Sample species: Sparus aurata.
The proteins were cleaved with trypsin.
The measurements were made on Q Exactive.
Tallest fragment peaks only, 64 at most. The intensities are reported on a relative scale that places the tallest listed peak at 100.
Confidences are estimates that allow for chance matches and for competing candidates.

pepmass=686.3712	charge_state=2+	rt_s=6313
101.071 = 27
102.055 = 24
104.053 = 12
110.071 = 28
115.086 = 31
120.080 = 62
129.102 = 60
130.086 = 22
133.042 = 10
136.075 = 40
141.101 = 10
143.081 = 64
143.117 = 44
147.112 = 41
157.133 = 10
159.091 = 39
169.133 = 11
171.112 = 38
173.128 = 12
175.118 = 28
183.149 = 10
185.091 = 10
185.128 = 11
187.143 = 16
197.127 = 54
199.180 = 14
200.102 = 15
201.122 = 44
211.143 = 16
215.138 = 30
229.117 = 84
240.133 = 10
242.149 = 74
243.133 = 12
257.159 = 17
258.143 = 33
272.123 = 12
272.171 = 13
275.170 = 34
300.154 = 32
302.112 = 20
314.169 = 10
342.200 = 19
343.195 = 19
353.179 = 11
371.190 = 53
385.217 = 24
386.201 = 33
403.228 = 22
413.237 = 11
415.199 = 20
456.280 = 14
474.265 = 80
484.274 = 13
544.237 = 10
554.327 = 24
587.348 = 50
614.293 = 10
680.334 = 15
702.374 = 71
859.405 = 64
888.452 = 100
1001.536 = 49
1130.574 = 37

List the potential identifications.
AAVELWDIAQQK, probability 0.90

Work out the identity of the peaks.
147.112 = y1 +K, 275.170 = y2 +Q, 403.228 = y3 +Q, 474.265 = y4 +A, 587.348 = y5 +I, 702.374 = y6 +D, 888.452 = y7 +W, 1001.536 = y8 +L, 1130.574 = y9 +E, 143.081 = b2 +AA, 242.149 = b3 +V, 371.190 = b4 +E, 484.274 = b5 +L, 129.102 = y1-H2O, 130.086 = y1-NH3, 257.159 = y2-H2O, 258.143 = y2-NH3, 385.217 = y3-H2O, 386.201 = y3-NH3, 353.179 = b4-H2O, 115.086 = a2, 343.195 = a4, 456.280 = a5, 143.117 = internal-AV-CO, 157.133 = internal-IA-CO, 171.112 = internal-AV, 185.128 = internal-IA, 200.102 = internal-AQ, 201.122 = internal-VE-CO, 215.138 = internal-EL-CO, 229.117 = internal-VE, 243.133 = internal-EL, 300.154 = internal-AVE, 302.112 = internal-WD, 342.200 = internal-VEL, 413.237 = internal-AVEL, 544.237 = internal-ELWD, 101.071 = immonium Q, 102.055 = immonium E, 159.091 = immonium W